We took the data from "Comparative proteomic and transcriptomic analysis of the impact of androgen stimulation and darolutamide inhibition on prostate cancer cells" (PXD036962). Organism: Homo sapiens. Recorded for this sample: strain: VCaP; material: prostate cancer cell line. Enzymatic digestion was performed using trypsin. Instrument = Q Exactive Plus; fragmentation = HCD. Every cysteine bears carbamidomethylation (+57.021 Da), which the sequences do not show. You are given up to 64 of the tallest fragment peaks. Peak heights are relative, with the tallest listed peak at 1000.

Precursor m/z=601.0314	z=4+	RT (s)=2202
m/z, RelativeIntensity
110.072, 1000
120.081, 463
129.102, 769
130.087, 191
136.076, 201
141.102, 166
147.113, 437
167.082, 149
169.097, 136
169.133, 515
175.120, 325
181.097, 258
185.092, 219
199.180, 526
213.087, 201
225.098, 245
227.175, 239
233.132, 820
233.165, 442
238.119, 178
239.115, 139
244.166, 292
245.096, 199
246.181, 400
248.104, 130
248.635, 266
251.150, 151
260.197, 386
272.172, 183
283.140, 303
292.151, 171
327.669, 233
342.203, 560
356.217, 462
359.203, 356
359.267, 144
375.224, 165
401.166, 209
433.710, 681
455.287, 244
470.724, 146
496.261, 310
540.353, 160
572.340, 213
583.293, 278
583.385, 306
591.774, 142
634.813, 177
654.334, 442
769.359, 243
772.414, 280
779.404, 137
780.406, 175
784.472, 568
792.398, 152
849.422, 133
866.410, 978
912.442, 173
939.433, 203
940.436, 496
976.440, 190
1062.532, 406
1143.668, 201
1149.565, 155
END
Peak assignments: 175.120 y_1 +R | 272.172 y_2 +P | 359.203 y_3 +S | 496.261 y_4 +H | 248.635 y_4++ | 583.293 y_5 +S | 292.151 y_5++ | 654.334 y_6 +A | 327.669 y_6++ | 769.359 y_7 +D | 866.410 y_8 +P | 433.710 y_8++ | 1062.532 y_10 +PV | 1149.565 y_11 +S | 792.398 y_15++ | 849.422 y_16++ +N | 245.096 b_2 +M(ox)P | 634.813 y_12-H2O++ | 181.097 b_2-CH4SO | 238.119 b_3-CH4SO | 283.140 PAN internal | 110.072 Imm-H
Best candidate: M(ox)PGM(ox)SPANPSLHSPVPDASHSPR (99%)
Calculated mass: 2400.0951 Da; Mass error: +0.6 ppm; Backbone bonds with an ion: 13 of 22; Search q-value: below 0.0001; Protein's organism: Homo sapiens; Observed mass: 2400.096 Da; Order taken from the database: M1-P2, G3-A7, P9-H12, P14-V15